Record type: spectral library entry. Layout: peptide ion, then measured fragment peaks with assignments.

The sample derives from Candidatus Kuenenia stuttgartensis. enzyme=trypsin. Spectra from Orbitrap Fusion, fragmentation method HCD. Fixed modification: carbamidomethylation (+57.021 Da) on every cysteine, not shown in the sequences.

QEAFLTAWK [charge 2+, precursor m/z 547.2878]
Mz: 965.5146 | intensity: 8.6 | assignment: y8;
Mz: 929.4563 | intensity: 6.3 | assignment: b8-H2O;
Mz: 901.4615 | intensity: 5.8;
Mz: 836.4711 | intensity: 54.0 | assignment: y7;
Mz: 810.4769 | intensity: 5.9;
Mz: 765.4337 | intensity: 41.5 | assignment: y6;
Mz: 743.3766 | intensity: 32.7 | assignment: b7-H2O;
Mz: 725.3658 | intensity: 23.2;
Mz: 672.3375 | intensity: 11.0 | assignment: b6-H2O;
Mz: 654.3282 | intensity: 23.2;
Mz: 628.3121 | intensity: 4.8;
Mz: 618.3646 | intensity: 82.1 | assignment: y5;
Mz: 600.3541 | intensity: 8.0 | assignment: y5-H2O;
Mz: 571.2906 | intensity: 13.7 | assignment: b5-H2O;
Mz: 543.2961 | intensity: 5.5;
Mz: 538.2852 | intensity: 100.0 | assignment: precursor-H2O 2+;
Mz: 529.2798 | intensity: 5.4;
Mz: 505.2798 | intensity: 79.9 | assignment: y4;
Mz: 504.2848 | intensity: 5.0;
Mz: 486.2739 | intensity: 7.6;
Mz: 472.2583 | intensity: 4.6 | assignment: int LTAW;
Mz: 459.1903 | intensity: 15.8 | assignment: b4-NH3;
Mz: 458.2059 | intensity: 16.3 | assignment: b4-H2O;
Mz: 444.2629 | intensity: 5.3;
Mz: 431.1949 | intensity: 15.4;
Mz: 430.2111 | intensity: 6.5;
Mz: 415.2361 | intensity: 8.8;
Mz: 404.2314 | intensity: 34.6 | assignment: y3;
Mz: 398.2504 | intensity: 5.0;
Mz: 397.2467 | intensity: 4.8;
Mz: 359.1734 | intensity: 5.5 | assignment: int TAW;
Mz: 333.1939 | intensity: 65.1 | assignment: y2;
Mz: 329.1475 | intensity: 7.6 | assignment: b3;
Mz: 316.1675 | intensity: 10.1 | assignment: y2-NH3;
Mz: 315.1831 | intensity: 5.7 | assignment: y2-H2O;
Mz: 312.1208 | intensity: 23.0 | assignment: b3-NH3;
Mz: 311.1368 | intensity: 11.3 | assignment: b3-H2O;
Mz: 302.1728 | intensity: 8.0;
Mz: 298.1566 | intensity: 5.0;
Mz: 288.1722 | intensity: 7.2;
Mz: 284.1620 | intensity: 7.3;
Mz: 284.1259 | intensity: 6.8;
Mz: 268.1671 | intensity: 6.2;
Mz: 258.1251 | intensity: 5.7 | assignment: int AW;
Mz: 258.1100 | intensity: 12.0 | assignment: b2;
Mz: 241.0833 | intensity: 22.4 | assignment: b2-NH3;
Mz: 240.0993 | intensity: 17.9 | assignment: b2-H2O;
Mz: 233.1662 | intensity: 8.5;
Mz: 230.1149 | intensity: 19.5 | assignment: a2;
Mz: 219.1141 | intensity: 8.6 | assignment: int AF;
Mz: 215.1403 | intensity: 19.1 | assignment: int LT;
Mz: 213.0883 | intensity: 15.2;
Mz: 212.1043 | intensity: 20.3;
Mz: 201.1247 | intensity: 10.7;
Mz: 195.0777 | intensity: 15.1;
Mz: 191.1191 | intensity: 15.5 | assignment: int AF-CO;
Mz: 187.1452 | intensity: 9.4 | assignment: int LT-CO;
Mz: 173.1296 | intensity: 6.9;
Mz: 159.0927 | intensity: 52.2 | assignment: immonium W;
Mz: 147.1137 | intensity: 36.7 | assignment: y1;
Mz: 130.0871 | intensity: 18.3 | assignment: y1-NH3;
Mz: 129.1031 | intensity: 17.8 | assignment: y1-H2O;
Mz: 129.0667 | intensity: 5.4;
Mz: 120.0816 | intensity: 86.3 | assignment: immonium F
Match probability: 0.99

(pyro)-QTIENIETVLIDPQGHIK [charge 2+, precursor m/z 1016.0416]
Mz: 1349.7472 | intensity: 27.0 | assignment: y12;
Mz: 1220.7063 | intensity: 23.9 | assignment: y11;
Mz: 1119.6559 | intensity: 15.5 | assignment: y10;
Mz: 1020.5883 | intensity: 52.0 | assignment: y9;
Mz: 993.4949 | intensity: 16.6 | assignment: b9-H2O;
Mz: 907.5038 | intensity: 28.6 | assignment: y8;
Mz: 894.4233 | intensity: 8.7 | assignment: b8-H2O;
Mz: 844.6797 | intensity: 8.6;
Mz: 794.4191 | intensity: 37.9 | assignment: y7;
Mz: 728.3597 | intensity: 8.6;
Mz: 682.3436 | intensity: 79.2 | assignment: b6;
Mz: 679.3920 | intensity: 100.0 | assignment: y6;
Mz: 569.2595 | intensity: 36.3 | assignment: b5;
Mz: 557.6724 | intensity: 8.6;
Mz: 455.2157 | intensity: 22.7 | assignment: b4;
Mz: 454.2788 | intensity: 11.0 | assignment: y4;
Mz: 357.1795 | intensity: 18.3 | assignment: int IEN;
Mz: 356.9027 | intensity: 8.6;
Mz: 326.1727 | intensity: 17.3 | assignment: b3;
Mz: 308.1618 | intensity: 16.2 | assignment: b3-H2O;
Mz: 294.9209 | intensity: 10.9;
Mz: 270.0977 | intensity: 8.6;
Mz: 269.8428 | intensity: 8.7;
Mz: 269.8335 | intensity: 9.7;
Mz: 248.0568 | intensity: 8.9;
Mz: 248.0084 | intensity: 8.7;
Mz: 247.8708 | intensity: 8.9;
Mz: 247.8243 | intensity: 9.4;
Mz: 244.0941 | intensity: 17.6 | assignment: int EN;
Mz: 243.1350 | intensity: 10.1 | assignment: int IE;
Mz: 228.3947 | intensity: 10.0;
Mz: 211.1704 | intensity: 10.2;
Mz: 210.0264 | intensity: 38.8;
Mz: 195.9953 | intensity: 9.6;
Mz: 195.7762 | intensity: 8.5;
Mz: 182.3071 | intensity: 8.5;
Mz: 182.0802 | intensity: 10.0;
Mz: 178.0542 | intensity: 47.0;
Mz: 173.4714 | intensity: 37.7;
Mz: 169.9487 | intensity: 9.6;
Mz: 169.7754 | intensity: 10.8;
Mz: 169.7616 | intensity: 9.8;
Mz: 169.7435 | intensity: 9.2;
Mz: 169.7393 | intensity: 8.6;
Mz: 158.7196 | intensity: 9.4;
Mz: 158.6485 | intensity: 9.8;
Mz: 158.6317 | intensity: 9.3;
Mz: 158.6157 | intensity: 9.4;
Mz: 148.7240 | intensity: 9.6;
Mz: 148.6645 | intensity: 8.8;
Mz: 148.6451 | intensity: 10.1;
Mz: 148.5654 | intensity: 11.8;
Mz: 148.5167 | intensity: 8.8;
Mz: 139.5723 | intensity: 11.8;
Mz: 139.4286 | intensity: 9.4;
Mz: 139.3801 | intensity: 9.3;
Mz: 131.2400 | intensity: 10.6;
Mz: 131.1679 | intensity: 10.3;
Mz: 131.1087 | intensity: 11.1;
Mz: 131.0470 | intensity: 8.6;
Mz: 123.5662 | intensity: 10.5;
Mz: 123.5091 | intensity: 9.6;
Mz: 123.4893 | intensity: 8.6;
Mz: 123.4684 | intensity: 8.5
Match probability: 0.99

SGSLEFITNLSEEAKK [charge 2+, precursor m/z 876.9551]
Mz: 1408.7382 | intensity: 6.5 | assignment: y12;
Mz: 1279.6956 | intensity: 15.3 | assignment: y11;
Mz: 1132.6260 | intensity: 14.4 | assignment: y10;
Mz: 1019.5424 | intensity: 23.5 | assignment: y9;
Mz: 918.4941 | intensity: 6.6 | assignment: y8;
Mz: 858.4590 | intensity: 13.4;
Mz: 804.4521 | intensity: 3.2 | assignment: y7;
Mz: 691.3662 | intensity: 5.5 | assignment: y6;
Mz: 648.3215 | intensity: 12.1;
Mz: 647.3188 | intensity: 3.8;
Mz: 640.3533 | intensity: 3.4 | assignment: y11 2+;
Mz: 630.3108 | intensity: 37.2;
Mz: 629.3075 | intensity: 15.4;
Mz: 621.2916 | intensity: 4.0 | assignment: b6;
Mz: 620.3264 | intensity: 8.6;
Mz: 619.3232 | intensity: 4.7;
Mz: 612.3004 | intensity: 6.5;
Mz: 611.2977 | intensity: 2.2;
Mz: 603.2776 | intensity: 3.5 | assignment: b6-H2O;
Mz: 602.3182 | intensity: 4.0;
Mz: 586.2850 | intensity: 2.4;
Mz: 585.2908 | intensity: 2.8;
Mz: 547.2735 | intensity: 2.1;
Mz: 531.2422 | intensity: 2.5;
Mz: 529.2832 | intensity: 6.4;
Mz: 482.2388 | intensity: 2.5;
Mz: 474.2215 | intensity: 4.4 | assignment: b5;
Mz: 473.0930 | intensity: 2.9;
Mz: 456.2111 | intensity: 5.0 | assignment: b5-H2O;
Mz: 455.0821 | intensity: 5.5;
Mz: 432.2265 | intensity: 4.1;
Mz: 426.2366 | intensity: 4.5;
Mz: 416.1983 | intensity: 11.5;
Mz: 411.2019 | intensity: 2.2;
Mz: 405.2350 | intensity: 4.5;
Mz: 404.2314 | intensity: 4.3;
Mz: 371.0784 | intensity: 5.1;
Mz: 353.0677 | intensity: 4.1;
Mz: 346.2466 | intensity: 2.4 | assignment: y3;
Mz: 333.1577 | intensity: 2.4;
Mz: 330.2041 | intensity: 2.7;
Mz: 327.1680 | intensity: 3.9 | assignment: b4-H2O;
Mz: 324.2632 | intensity: 2.2;
Mz: 303.1138 | intensity: 5.5;
Mz: 299.1731 | intensity: 2.3;
Mz: 295.3541 | intensity: 2.1;
Mz: 294.0304 | intensity: 3.0;
Mz: 270.2375 | intensity: 2.1;
Mz: 262.0581 | intensity: 8.6;
Mz: 260.0426 | intensity: 3.2;
Mz: 251.0533 | intensity: 8.6;
Mz: 232.0942 | intensity: 5.7 | assignment: b3;
Mz: 229.1560 | intensity: 11.9;
Mz: 212.0424 | intensity: 3.4;
Mz: 210.0266 | intensity: 22.3;
Mz: 182.3700 | intensity: 2.2;
Mz: 178.0543 | intensity: 100.0;
Mz: 176.0210 | intensity: 5.4;
Mz: 173.4734 | intensity: 2.7;
Mz: 160.0436 | intensity: 15.3;
Mz: 158.8477 | intensity: 2.2;
Mz: 139.6430 | intensity: 2.2;
Mz: 139.6186 | intensity: 2.3;
Mz: 129.1031 | intensity: 2.5 | assignment: y1-H2O
Match probability: 0.99

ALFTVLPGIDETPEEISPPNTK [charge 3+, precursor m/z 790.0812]
Mz: 1456.6852 | intensity: 7.9 | assignment: y13;
Mz: 1111.5684 | intensity: 61.7 | assignment: y10;
Mz: 1081.5084 | intensity: 8.1;
Mz: 1014.5157 | intensity: 9.9 | assignment: y9;
Mz: 968.4249 | intensity: 9.6;
Mz: 885.4717 | intensity: 21.3 | assignment: y8;
Mz: 862.4258 | intensity: 19.3 | assignment: y16 2+;
Mz: 756.4291 | intensity: 16.8 | assignment: y7;
Mz: 645.4000 | intensity: 9.4 | assignment: b6;
Mz: 643.3440 | intensity: 54.4 | assignment: y6;
Mz: 627.3901 | intensity: 11.3 | assignment: b6-H2O;
Mz: 613.2857 | intensity: 17.2 | assignment: int PGIDET;
Mz: 595.2750 | intensity: 13.4;
Mz: 556.3118 | intensity: 100.0 | assignment: y5;
Mz: 556.2880 | intensity: 24.4 | assignment: y10 2+;
Mz: 538.3010 | intensity: 8.1 | assignment: y5-H2O;
Mz: 532.3159 | intensity: 12.3 | assignment: b5;
Mz: 514.3050 | intensity: 28.3 | assignment: b5-H2O;
Mz: 512.2375 | intensity: 15.1 | assignment: int PGIDE;
Mz: 480.3202 | intensity: 8.2;
Mz: 459.2583 | intensity: 15.7 | assignment: y4;
Mz: 433.2468 | intensity: 9.6 | assignment: b4;
Mz: 415.2359 | intensity: 22.3 | assignment: b4-H2O;
Mz: 383.1943 | intensity: 23.9 | assignment: int PGID;
Mz: 367.2354 | intensity: 11.6 | assignment: int VLPG;
Mz: 356.1472 | intensity: 19.2 | assignment: int PEE;
Mz: 332.1980 | intensity: 7.2 | assignment: b3;
Mz: 330.1831 | intensity: 9.2;
Mz: 294.0310 | intensity: 23.5;
Mz: 293.8073 | intensity: 7.3;
Mz: 276.0195 | intensity: 70.9;
Mz: 268.1669 | intensity: 8.6 | assignment: int LPG;
Mz: 252.0735 | intensity: 7.9;
Mz: 247.0217 | intensity: 7.4;
Mz: 246.6285 | intensity: 7.1;
Mz: 227.1037 | intensity: 13.3 | assignment: int PE;
Mz: 212.0421 | intensity: 15.0;
Mz: 210.0266 | intensity: 50.7;
Mz: 199.1087 | intensity: 7.8 | assignment: int TP;
Mz: 194.0316 | intensity: 18.5;
Mz: 185.1296 | intensity: 16.1 | assignment: b2;
Mz: 181.4892 | intensity: 7.4;
Mz: 181.1863 | intensity: 7.2;
Mz: 178.0542 | intensity: 55.8;
Mz: 176.0208 | intensity: 20.5;
Mz: 173.4742 | intensity: 10.9;
Mz: 173.4694 | intensity: 22.6;
Mz: 169.1846 | intensity: 8.4;
Mz: 160.0436 | intensity: 17.4;
Mz: 158.0904 | intensity: 7.5;
Mz: 157.9344 | intensity: 7.0;
Mz: 157.8392 | intensity: 7.2;
Mz: 157.1344 | intensity: 12.0 | assignment: a2;
Mz: 155.0823 | intensity: 7.6 | assignment: int PG;
Mz: 147.9113 | intensity: 7.5;
Mz: 147.8210 | intensity: 7.4;
Mz: 138.9373 | intensity: 7.0;
Mz: 138.7272 | intensity: 8.3;
Mz: 130.6480 | intensity: 7.2;
Mz: 130.4473 | intensity: 7.4;
Mz: 123.0739 | intensity: 8.3;
Mz: 122.9615 | intensity: 7.0;
Mz: 122.8873 | intensity: 7.2;
Mz: 120.0815 | intensity: 19.6 | assignment: immonium F
Match probability: 0.98

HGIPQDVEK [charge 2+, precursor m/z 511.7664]
Mz: 885.4719 | intensity: 37.9 | assignment: y8;
Mz: 876.4252 | intensity: 12.6 | assignment: b8;
Mz: 848.4293 | intensity: 3.6 | assignment: a8;
Mz: 828.4504 | intensity: 17.2 | assignment: y7;
Mz: 810.3783 | intensity: 27.6;
Mz: 747.3821 | intensity: 19.1 | assignment: b7;
Mz: 719.3870 | intensity: 8.1 | assignment: a7;
Mz: 715.3657 | intensity: 100.0 | assignment: y6;
Mz: 709.3300 | intensity: 45.2;
Mz: 697.3551 | intensity: 5.5 | assignment: y6-H2O;
Mz: 652.3081 | intensity: 14.4;
Mz: 648.3132 | intensity: 42.5 | assignment: b6;
Mz: 634.2980 | intensity: 4.5;
Mz: 630.3031 | intensity: 3.0 | assignment: b6-H2O;
Mz: 618.3115 | intensity: 3.0 | assignment: y5;
Mz: 610.3233 | intensity: 2.8;
Mz: 587.2695 | intensity: 3.2;
Mz: 581.2707 | intensity: 22.9;
Mz: 569.2596 | intensity: 14.6 | assignment: int PQDVE;
Mz: 541.2653 | intensity: 2.8;
Mz: 533.2860 | intensity: 5.4 | assignment: b5;
Mz: 524.2490 | intensity: 4.1;
Mz: 502.7639 | intensity: 5.5 | assignment: precursor-H2O 2+;
Mz: 490.2531 | intensity: 9.8 | assignment: y4;
Mz: 454.2166 | intensity: 3.7;
Mz: 440.2159 | intensity: 17.2 | assignment: int PQDV;
Mz: 412.2210 | intensity: 7.4;
Mz: 409.2214 | intensity: 13.1;
Mz: 408.2036 | intensity: 4.5;
Mz: 396.6870 | intensity: 3.2;
Mz: 375.2256 | intensity: 15.4 | assignment: y3;
Mz: 374.1946 | intensity: 3.7 | assignment: b7 2+;
Mz: 373.6936 | intensity: 2.8;
Mz: 353.1474 | intensity: 3.3;
Mz: 341.1472 | intensity: 21.7 | assignment: int PQD;
Mz: 324.6604 | intensity: 6.6 | assignment: b6 2+;
Mz: 324.1199 | intensity: 4.0;
Mz: 314.1363 | intensity: 6.1;
Mz: 308.1732 | intensity: 58.8 | assignment: b3;
Mz: 296.1255 | intensity: 6.4;
Mz: 290.1626 | intensity: 40.1 | assignment: b3-H2O;
Mz: 280.1782 | intensity: 5.7 | assignment: a3;
Mz: 276.1568 | intensity: 17.7 | assignment: y2;
Mz: 267.1466 | intensity: 3.2 | assignment: b5 2+;
Mz: 258.1461 | intensity: 21.5 | assignment: y2-H2O;
Mz: 240.1355 | intensity: 7.3;
Mz: 226.1199 | intensity: 6.5 | assignment: int PQ;
Mz: 213.0881 | intensity: 8.9;
Mz: 197.1296 | intensity: 4.3;
Mz: 195.0887 | intensity: 62.9 | assignment: b2;
Mz: 185.0931 | intensity: 14.8;
Mz: 178.0542 | intensity: 13.5;
Mz: 175.1200 | intensity: 3.8;
Mz: 173.4716 | intensity: 3.8;
Mz: 169.7339 | intensity: 2.8;
Mz: 167.0937 | intensity: 4.1 | assignment: a2;
Mz: 167.0824 | intensity: 3.7;
Mz: 158.6063 | intensity: 3.1;
Mz: 148.5381 | intensity: 2.9;
Mz: 147.1136 | intensity: 26.9 | assignment: y1;
Mz: 139.3992 | intensity: 2.8;
Mz: 133.0615 | intensity: 4.4;
Mz: 130.0870 | intensity: 12.9 | assignment: y1-NH3;
Mz: 129.1030 | intensity: 15.7 | assignment: y1-H2O
Match probability: 0.99